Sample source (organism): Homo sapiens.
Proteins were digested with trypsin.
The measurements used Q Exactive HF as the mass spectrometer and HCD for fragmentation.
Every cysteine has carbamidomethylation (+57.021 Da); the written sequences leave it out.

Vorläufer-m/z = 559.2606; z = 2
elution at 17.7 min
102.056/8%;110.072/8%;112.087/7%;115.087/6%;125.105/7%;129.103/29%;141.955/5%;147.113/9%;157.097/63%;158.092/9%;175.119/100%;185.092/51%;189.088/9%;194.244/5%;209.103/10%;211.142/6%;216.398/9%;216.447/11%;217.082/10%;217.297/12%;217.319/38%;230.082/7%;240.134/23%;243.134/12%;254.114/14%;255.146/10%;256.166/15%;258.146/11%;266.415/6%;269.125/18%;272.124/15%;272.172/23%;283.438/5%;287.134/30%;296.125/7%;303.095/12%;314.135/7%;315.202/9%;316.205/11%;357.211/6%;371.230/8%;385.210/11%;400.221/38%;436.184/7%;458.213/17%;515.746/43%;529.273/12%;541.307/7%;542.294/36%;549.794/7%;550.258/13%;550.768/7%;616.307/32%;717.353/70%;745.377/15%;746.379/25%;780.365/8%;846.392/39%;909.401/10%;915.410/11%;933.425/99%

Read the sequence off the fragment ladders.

The neutral mass calculated from the precursor m/z 559.2606 and charge 2+ is 1116.507 Da.

We read the y series from the C-terminus, starting from water plus a proton (19.018):
y1 175.119: +156.101 = R
y2 272.172: +97.053 = P
y4 529.273: +257.101 = possibly A + W, or C(+57.02) + P, or E + Q (order not shown)
y5 616.307: +87.034 = S
y6 717.353: +101.046 = T
y7 846.392: +129.039 = E
y8 933.425: +87.033 = S
The last y ion falls 184.09 short of MH+, which corresponds to possibly P + S (order not shown)

Take a proton (1.007) as the start and read the b series from the N-terminus:
b2 185.092: +184.085 = possibly P + S (order not shown)
b3 272.124: +87.032 = S

The steps fix [184.085]SETS[257.101]PR, where a mass stands for residues that they leave open.

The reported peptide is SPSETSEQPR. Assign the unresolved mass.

SP weighs 184.085, for the gap of 184.085.
EQ weighs 257.101, for the gap of 257.101.
Total: 1116.505 Da calculated, 1116.507 Da from the precursor.

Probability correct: 0.99
Interpreted peaks: E immonium (102.056); R-NH3 immonium (112.087); a2 (157.097); y1-NH3 (158.092); y1 (175.119); b2 (185.092); internal-TS (189.088); internal-SE (217.082); b3-H2O (254.114); y2-NH3 (255.146); b3 (272.124); y2 (272.172); internal-PSE-H2O (296.125); internal-PSE (314.135); y8-H2O^2 (458.213); y9^2 (515.746); y4 (529.273); precursor-H2O^2 (550.258); y5 (616.307); y6 (717.353); y7 (846.392); y8-H2O (915.410); y8 (933.425)